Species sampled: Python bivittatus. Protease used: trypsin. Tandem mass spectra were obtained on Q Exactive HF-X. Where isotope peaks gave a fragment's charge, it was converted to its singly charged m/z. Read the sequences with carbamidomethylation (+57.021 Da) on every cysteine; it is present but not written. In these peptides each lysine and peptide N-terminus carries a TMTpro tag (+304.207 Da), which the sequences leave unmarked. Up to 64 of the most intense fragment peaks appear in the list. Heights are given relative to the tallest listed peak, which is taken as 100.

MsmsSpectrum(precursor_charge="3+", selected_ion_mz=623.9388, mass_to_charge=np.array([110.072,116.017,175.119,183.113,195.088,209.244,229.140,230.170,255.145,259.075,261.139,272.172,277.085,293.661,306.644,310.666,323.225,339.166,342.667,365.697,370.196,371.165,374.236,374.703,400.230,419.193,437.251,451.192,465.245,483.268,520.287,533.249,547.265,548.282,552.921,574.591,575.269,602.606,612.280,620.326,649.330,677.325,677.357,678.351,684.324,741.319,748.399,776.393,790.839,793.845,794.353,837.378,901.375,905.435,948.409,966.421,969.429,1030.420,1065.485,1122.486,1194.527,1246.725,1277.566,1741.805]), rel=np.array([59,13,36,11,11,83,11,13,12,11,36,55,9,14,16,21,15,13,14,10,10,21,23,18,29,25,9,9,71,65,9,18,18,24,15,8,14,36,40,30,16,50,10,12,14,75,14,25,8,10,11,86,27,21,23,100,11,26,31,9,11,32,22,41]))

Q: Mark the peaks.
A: 175.119 y1+ +R, 272.172 y2+ +P, 400.230 y3+ +Q, 547.265 y4+ +M[Oxidation], 684.324 y5+ +H, 342.667 y5++, 901.375 y7+ +CG, 451.192 y7++, 1030.420 y8+ +E, 465.245 b1+ +C, 612.280 b2+ +M[Oxidation], 741.319 b3+ +E, 969.429 b5+ +VE, 255.145 y2-NH3+, 483.268 y4-CH4SO+, 620.326 y5-CH4SO+, 310.666 y5-CH4SO++, 837.378 y7-CH4SO+, 419.193 y7-CH4SO++, 966.421 y8-CH4SO+, 1065.485 y9-CH4SO+, 1194.527 y10-CH4SO+, 548.282 b2-CH4SO+, 677.325 b3-CH4SO+, 776.393 b4-CH4SO+, 905.435 b5-CH4SO+, 1122.486 b7-CH4SO+, 437.251 a1+, 602.606 parent-CH4SO+++, 110.072 imm H

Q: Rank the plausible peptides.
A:
1. CM[Oxidation]EVECGHM[Oxidation]QPR - firm

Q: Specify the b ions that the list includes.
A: b1, b2, b3 and b5.

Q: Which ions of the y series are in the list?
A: y1, y2, y3, y4, y5, y7 and y8.